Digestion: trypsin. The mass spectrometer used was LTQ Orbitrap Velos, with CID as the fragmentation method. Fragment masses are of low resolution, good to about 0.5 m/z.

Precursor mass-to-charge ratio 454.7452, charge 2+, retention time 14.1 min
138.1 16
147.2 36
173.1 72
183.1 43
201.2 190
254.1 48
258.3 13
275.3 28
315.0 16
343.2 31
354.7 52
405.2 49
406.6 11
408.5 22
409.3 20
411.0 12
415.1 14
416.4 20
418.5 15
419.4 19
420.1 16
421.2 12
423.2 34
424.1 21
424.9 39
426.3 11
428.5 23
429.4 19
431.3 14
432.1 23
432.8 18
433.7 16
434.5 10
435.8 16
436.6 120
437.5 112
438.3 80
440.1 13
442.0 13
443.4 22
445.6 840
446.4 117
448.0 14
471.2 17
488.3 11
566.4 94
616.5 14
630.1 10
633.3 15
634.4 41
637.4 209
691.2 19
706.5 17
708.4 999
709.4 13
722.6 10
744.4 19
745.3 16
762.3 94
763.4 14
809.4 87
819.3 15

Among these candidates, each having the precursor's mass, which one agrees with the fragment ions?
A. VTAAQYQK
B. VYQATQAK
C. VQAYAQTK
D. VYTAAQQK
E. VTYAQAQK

Option A: VTAAQYQK.

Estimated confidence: high, 99%
Identified fragments: y_1+ (147.2); a_2+ (173.1); b_2-H2O+ (183.1); b_2+ (201.2); b_3-H2O+ (254.1); y_2+ (275.3); b_4+ (343.2); y_6++ (354.7); y_7++ (405.2); a_5+ (443.4); prec-H2O++ (445.6); y_4+ (566.4); b_6+ (634.4); y_5+ (637.4); y_6+ (708.4); y_6+ 13C (709.4); b_7+ (762.3); b_7+ 13C (763.4); y_7+ (809.4)